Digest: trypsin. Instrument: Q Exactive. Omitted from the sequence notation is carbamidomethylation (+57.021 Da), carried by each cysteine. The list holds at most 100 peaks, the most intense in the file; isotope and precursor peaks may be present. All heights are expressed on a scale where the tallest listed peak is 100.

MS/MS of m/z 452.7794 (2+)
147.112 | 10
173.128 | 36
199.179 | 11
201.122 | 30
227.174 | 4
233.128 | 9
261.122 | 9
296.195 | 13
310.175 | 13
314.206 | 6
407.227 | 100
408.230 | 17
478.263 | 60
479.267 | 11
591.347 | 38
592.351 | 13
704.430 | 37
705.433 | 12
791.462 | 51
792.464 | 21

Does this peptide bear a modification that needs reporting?
No, nothing to report.

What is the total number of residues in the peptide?
The peptide is 8 residues long.

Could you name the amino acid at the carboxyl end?
Lysine, written K.

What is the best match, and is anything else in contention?
LSIIAPYK (almost certain)

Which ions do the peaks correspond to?
147.112,y1
173.128,a2
199.179,int(II-CO)
201.122,b2
227.174,int(II)
233.128,int(PY-CO)
261.122,int(PY)
296.195,b3-H2O
310.175,y2
314.206,b3
407.227,y3
408.230,y3 M+1
478.263,y4
479.267,y4 M+1
591.347,y5
592.351,y5 M+1
704.430,y6
705.433,y6 M+1
791.462,y7
792.464,y7 M+1

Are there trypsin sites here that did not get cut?
It has none.

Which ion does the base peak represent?
The annotation at m/z 407.227 is y3, which stands for the last 3 residues (PYK), charge 1+.

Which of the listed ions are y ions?
y1, y2, y3, y4, y5, y6 and y7.

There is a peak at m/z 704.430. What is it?
You are looking at y6 at m/z 704.430, which corresponds to the last 6 residues (IIAPYK), charge 1+.